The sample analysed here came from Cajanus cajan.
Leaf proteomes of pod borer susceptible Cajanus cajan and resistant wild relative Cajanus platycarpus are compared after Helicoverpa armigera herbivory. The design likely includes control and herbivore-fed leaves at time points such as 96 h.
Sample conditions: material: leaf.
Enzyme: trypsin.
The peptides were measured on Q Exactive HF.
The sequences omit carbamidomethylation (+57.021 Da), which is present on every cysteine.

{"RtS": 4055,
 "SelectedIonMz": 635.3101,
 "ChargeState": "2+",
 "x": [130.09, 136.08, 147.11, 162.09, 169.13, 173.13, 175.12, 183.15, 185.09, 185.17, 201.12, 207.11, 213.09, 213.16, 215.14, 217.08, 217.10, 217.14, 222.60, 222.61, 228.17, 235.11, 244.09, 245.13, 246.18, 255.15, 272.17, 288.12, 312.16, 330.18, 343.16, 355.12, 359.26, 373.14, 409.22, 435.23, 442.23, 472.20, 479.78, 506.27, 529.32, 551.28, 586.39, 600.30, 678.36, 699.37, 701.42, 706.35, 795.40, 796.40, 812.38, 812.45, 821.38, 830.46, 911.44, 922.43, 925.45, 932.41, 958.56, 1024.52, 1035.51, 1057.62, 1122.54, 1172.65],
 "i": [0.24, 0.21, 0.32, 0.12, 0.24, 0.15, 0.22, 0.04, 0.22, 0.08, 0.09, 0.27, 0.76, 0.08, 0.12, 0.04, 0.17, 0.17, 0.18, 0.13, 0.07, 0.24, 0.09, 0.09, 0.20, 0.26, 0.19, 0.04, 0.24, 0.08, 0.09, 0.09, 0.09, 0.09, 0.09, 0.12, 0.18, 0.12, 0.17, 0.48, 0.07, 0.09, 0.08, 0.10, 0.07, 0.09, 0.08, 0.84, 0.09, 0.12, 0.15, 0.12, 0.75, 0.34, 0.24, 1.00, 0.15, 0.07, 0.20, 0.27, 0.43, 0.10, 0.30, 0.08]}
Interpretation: FSLTDAEAYPR
Conf.: 99%
Next best: nothing close
Elemental formula: C57H84N14O19; Precursor error: +1.5 ppm; Bonds covered: 9 of 10; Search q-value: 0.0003; Protein: Pyridine nucleotide-disulfide oxidoreductase domain-containing protein 2 (KK1_024842, A0A151SEH8); Observed mass: 1268.606 Da; Stretches of unproven order: A6-E7
Assigned peaks: y1 at 175.12 | y2 at 272.17 | y3 at 435.23 | y4 at 506.27 | y6 at 706.35 | y7 at 821.38 | y8 at 922.43 | y9 at 1035.51 | y10 at 1122.54 | b2 at 235.11 | y2-NH3 at 255.15 | b2-H2O at 217.10 | b3-H2O at 330.18 | a2 at 207.11 | internal-SL-CO at 173.13 | internal-SL at 201.12 | internal-LT at 215.14 | internal-TD at 217.08 | internal-TDA at 288.12 | Y immonium at 136.08